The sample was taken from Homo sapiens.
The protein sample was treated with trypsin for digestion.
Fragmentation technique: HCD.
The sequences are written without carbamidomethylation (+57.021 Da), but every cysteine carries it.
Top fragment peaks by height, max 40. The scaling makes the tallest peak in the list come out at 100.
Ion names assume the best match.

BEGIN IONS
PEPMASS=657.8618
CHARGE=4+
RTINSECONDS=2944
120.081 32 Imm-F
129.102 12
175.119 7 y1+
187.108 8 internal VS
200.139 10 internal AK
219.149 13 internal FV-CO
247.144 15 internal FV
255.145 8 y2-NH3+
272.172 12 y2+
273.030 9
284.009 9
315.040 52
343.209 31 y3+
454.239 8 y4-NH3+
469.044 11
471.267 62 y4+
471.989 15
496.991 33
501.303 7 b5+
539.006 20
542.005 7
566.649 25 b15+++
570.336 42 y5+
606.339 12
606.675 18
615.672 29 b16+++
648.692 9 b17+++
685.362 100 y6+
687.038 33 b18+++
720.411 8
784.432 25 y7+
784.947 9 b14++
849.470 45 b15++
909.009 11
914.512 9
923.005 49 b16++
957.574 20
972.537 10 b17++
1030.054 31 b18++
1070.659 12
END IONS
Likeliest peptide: STAKLVSKAHRIFEEFVDVQAPR
Probability: 90%
Calculated mass: 2627.4184 Da; Explained intensity: 70%; From protein: Regulator of G-protein signaling 8 (RGS8, P57771); Location: 97-119; Order not fixed by the main ion series: S1-L5, V6-E14